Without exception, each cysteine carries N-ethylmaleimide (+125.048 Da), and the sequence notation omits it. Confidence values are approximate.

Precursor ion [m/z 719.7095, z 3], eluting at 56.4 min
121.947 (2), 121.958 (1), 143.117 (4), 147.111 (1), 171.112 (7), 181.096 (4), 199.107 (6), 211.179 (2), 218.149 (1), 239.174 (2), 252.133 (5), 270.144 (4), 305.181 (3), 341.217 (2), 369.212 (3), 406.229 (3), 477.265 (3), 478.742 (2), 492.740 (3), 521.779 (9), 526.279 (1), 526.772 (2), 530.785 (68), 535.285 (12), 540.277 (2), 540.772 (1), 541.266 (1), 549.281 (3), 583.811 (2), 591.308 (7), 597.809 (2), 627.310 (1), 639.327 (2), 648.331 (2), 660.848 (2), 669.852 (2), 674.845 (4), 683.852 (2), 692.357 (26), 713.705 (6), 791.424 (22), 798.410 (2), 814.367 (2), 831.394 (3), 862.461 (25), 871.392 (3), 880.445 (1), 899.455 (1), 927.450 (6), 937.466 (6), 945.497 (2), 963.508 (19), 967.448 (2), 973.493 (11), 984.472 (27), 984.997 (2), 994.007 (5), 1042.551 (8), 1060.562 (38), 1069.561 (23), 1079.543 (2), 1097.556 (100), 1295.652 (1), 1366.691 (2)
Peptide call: GLLNERDEGLPTAVTNATSAK (0.99)
Modifications: none | Explained intensity: 90% | Cleavages seen: 17 of 20
Matched peaks: 147.11 y1 | 218.15 y2 | 305.18 y3 | 406.23 y4 | 477.27 y5 | 591.31 y6 | 692.36 y7 | 791.42 y8 | 862.46 y9 | 963.51 y10 | 1060.56 y11 | 530.79 y11(2+) | 880.45 y17(2+) | 937.47 y18(2+) | 994.01 y19(2+) | 171.11 b2 | 798.41 b7 | 927.45 b8 | 984.47 b9 | 492.74 b9(2+) | 1097.56 b10 | 549.28 b10(2+) | 597.81 b11(2+) | 1295.65 b12 | 648.33 b12(2+) | 1366.69 b13 | 683.85 b13(2+) | 945.50 y10-H2O | 1042.55 y11-H2O | 521.78 y11-H2O(2+) | 985.00 y19-H2O(2+) | 967.45 b9-NH3 | 1079.54 b10-H2O | 540.28 b10-H2O(2+) | 540.77 b10-NH3(2+) | 639.33 b12-H2O(2+) | 674.85 b13-H2O(2+) | 143.12 a2 | 899.46 a8 | 1069.56 a10 | 713.71 prec-H2O(3+) | 181.10 int. PT-H2O | 199.11 int. PT | 252.13 int. PTA-H2O | 270.14 int. PTA | 341.22 int. LLN | 369.21 int. GLPT

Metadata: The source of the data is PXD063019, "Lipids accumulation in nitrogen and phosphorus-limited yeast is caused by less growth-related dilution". Species in the dataset: Yarrowia lipolytica and Rhodotorula toruloides. Recorded for this sample: strain: IFO0880; material: cells; method: label-free data-dependent acquisition, Orbitrap Fusion Lumos. Digestion of the proteins employed trypsin. Dissociation method: HCD.